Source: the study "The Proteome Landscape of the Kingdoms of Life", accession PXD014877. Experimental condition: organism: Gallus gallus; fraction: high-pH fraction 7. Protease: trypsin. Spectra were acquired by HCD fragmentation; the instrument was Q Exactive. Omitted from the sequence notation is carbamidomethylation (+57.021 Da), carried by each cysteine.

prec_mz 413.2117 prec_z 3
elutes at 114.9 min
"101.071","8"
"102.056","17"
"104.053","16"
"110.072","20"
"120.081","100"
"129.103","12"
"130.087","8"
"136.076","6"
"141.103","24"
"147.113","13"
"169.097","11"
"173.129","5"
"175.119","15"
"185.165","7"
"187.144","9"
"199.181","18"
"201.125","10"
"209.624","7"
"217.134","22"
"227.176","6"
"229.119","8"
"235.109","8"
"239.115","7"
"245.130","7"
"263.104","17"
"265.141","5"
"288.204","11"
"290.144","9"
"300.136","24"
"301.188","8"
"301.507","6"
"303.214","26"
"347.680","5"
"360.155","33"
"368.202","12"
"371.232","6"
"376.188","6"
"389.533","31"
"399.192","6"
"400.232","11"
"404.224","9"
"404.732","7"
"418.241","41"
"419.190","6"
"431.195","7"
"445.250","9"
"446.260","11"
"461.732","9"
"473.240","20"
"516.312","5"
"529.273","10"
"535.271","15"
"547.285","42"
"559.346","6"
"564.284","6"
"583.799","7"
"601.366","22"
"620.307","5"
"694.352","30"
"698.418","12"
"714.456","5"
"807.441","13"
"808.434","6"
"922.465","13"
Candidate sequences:
#1 APFDLFEN(+0.98)RK (99%)
Mods: deamidation on N8
Formula: C57H84N14O17
Calculated monoisotopic mass: 1236.6139 Da
Mass error: -0.5 ppm
Explained intensity: 67%
Neutral mass: 1236.613 Da
Fragment matches: 120.081 [Imm-F], 547.285 [y4], 418.241 [y3], 360.155 [PFD internal], 389.533 [y9^3], 694.352 [y5], 303.214 [y2], 141.103 [a2], 217.134 [PF-28 internal], 473.240 [PFDL internal], 102.056 [Imm-E], 263.104 [FD internal], 535.271 [y8^2], 147.113 [y1], 807.441 [y6], 922.465 [y7], 129.103 [y1-18], 400.232 [y3-18], 169.097 [b2], 201.125 [DL-28 internal], 529.273 [y4-18], 404.224 [y6^2], 461.732 [y7^2], 235.109 [FD-28 internal], 130.087 [y1-17], 229.119 [DL internal], 583.799 [y9^2], 209.624 [y3^2], 245.130 [PF internal], 431.195 [b4], 376.188 [FDL internal], 265.141 [y4-18^2], 620.307 [PFDLF internal], 347.680 [y5^2]